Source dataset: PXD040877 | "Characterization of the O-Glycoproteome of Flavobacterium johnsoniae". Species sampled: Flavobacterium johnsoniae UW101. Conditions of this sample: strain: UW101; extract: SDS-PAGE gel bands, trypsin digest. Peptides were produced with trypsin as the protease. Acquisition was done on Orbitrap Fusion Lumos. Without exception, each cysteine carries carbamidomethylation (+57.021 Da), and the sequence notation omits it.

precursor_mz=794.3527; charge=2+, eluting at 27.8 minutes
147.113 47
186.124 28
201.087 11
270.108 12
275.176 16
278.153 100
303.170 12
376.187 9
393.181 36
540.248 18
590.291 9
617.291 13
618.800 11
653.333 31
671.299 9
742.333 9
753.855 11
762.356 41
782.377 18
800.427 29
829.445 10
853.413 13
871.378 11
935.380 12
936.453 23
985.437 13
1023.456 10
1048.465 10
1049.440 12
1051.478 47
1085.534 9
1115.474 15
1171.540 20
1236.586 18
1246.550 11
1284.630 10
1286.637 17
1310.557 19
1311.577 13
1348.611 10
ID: ASEGKDM(+15.99)AELFDMK
Certainty: 0.99
Modified residues: oxidation on M7 | Formula: C66H106N16O25S2 | Calculated mass: 1586.6956 Da | Error: -3.0 ppm | Share of listed intensity explained: 70% | Cleavages seen: 8 of 13 | Protein: Amidohydrolase (Fjoh_2449, A5FH47) | Residues: 129-142 | Taxon: Flavobacterium johnsoniae | Measured neutral mass: 1586.691 Da | Residues whose order the peaks leave open: A1-K5, D6-M7
What each peak is:
147.113 47 y1
186.124 28 int GK
201.087 11 int AE
270.108 12 b3-18
275.176 16 n/a
278.153 100 y2
303.170 12 n/a
376.187 9 int LFD
393.181 36 y3
540.248 18 y4
590.291 9 n/a
617.291 13 n/a
618.800 11 n/a
653.333 31 y5
671.299 9 b7-64
742.333 9 b8-64
753.855 11 n/a
762.356 41 precursor-64^2
782.377 18 y6
800.427 29 n/a
829.445 10 n/a
853.413 13 y7
871.378 11 b9-64
935.380 12 b9
936.453 23 y8-64
985.437 13 n/a
1023.456 10 n/a
1048.465 10 b10
1049.440 12 n/a
1051.478 47 y9-64
1085.534 9 n/a
1115.474 15 y9
1171.540 20 n/a
1236.586 18 y11-64
1246.550 11 n/a
1284.630 10 n/a
1286.637 17 n/a
1310.557 19 b12
1311.577 13 n/a
1348.611 10 n/a